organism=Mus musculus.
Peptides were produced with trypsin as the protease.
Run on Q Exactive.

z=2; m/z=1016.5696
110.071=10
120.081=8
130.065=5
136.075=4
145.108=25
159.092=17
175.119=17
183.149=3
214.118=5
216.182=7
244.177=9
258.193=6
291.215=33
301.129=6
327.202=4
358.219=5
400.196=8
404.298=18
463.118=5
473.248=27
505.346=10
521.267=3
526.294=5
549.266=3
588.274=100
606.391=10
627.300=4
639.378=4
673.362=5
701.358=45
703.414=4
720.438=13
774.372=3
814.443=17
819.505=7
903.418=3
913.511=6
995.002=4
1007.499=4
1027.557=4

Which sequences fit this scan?
(itraq4)-VNDDIIVNWVNTTLK(itraq4) [firm, 99%]

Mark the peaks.
588.274 → b4+
701.358 → b5+
291.215 → y1+
473.248 → b3+
145.108 → intact tag
404.298 → y2+
159.092 → immonium W
814.443 → b6+
720.438 → y5+
606.391 → y4+
505.346 → y3+
244.177 → b1+
400.196 → int VNW
216.182 → a1+
819.505 → y6+
913.511 → b7+
301.129 → int NW
673.362 → a5+
358.219 → b2+
214.118 → int VN
703.414 → y5-NH3+
327.202 → int IVN
1027.557 → b8+

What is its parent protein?
Plastin-2 (Lcp1, Q61233), residues 516 to 530.

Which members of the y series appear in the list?
y1, y2, y3, y4, y5 and y6.

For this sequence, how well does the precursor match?
Referenced to the computed m/z of 1016.5695, the error is +0.1 ppm.

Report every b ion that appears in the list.
b1, b2, b3, b4, b5, b6, b7 and b8.